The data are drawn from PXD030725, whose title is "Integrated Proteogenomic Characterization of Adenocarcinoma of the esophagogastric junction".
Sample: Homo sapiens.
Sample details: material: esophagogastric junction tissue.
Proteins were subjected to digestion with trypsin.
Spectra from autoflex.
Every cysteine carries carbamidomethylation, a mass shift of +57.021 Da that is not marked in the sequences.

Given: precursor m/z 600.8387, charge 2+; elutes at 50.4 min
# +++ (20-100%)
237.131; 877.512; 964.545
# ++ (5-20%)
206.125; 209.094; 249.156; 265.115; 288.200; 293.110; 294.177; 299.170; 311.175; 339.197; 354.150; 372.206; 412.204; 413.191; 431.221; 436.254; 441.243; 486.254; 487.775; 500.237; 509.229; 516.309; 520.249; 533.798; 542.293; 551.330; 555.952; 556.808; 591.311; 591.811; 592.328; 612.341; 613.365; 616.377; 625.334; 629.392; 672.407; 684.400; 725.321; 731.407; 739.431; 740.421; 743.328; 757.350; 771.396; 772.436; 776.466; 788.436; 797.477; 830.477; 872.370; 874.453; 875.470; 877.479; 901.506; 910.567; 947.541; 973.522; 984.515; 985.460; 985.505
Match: VHSTFLIDLR (0.99)
Modifications: none | Molecular formula: C55H89N15O15 | Theoretical neutral mass: 1199.6663 Da | Precursor error: -2.8 ppm | Matched intensity: 29% | Bond coverage: 6 of 9 | Order not shown by the fragments: V1-H2, I7-D8, L9-R10
Annotation: 964.55 y8, 877.51 y7, 237.13 b2, 776.47 y6, 542.29 y9-H2O(2+), 288.20 y2, 516.31 y4, 629.39 y5, 592.33 precursor-NH3(2+)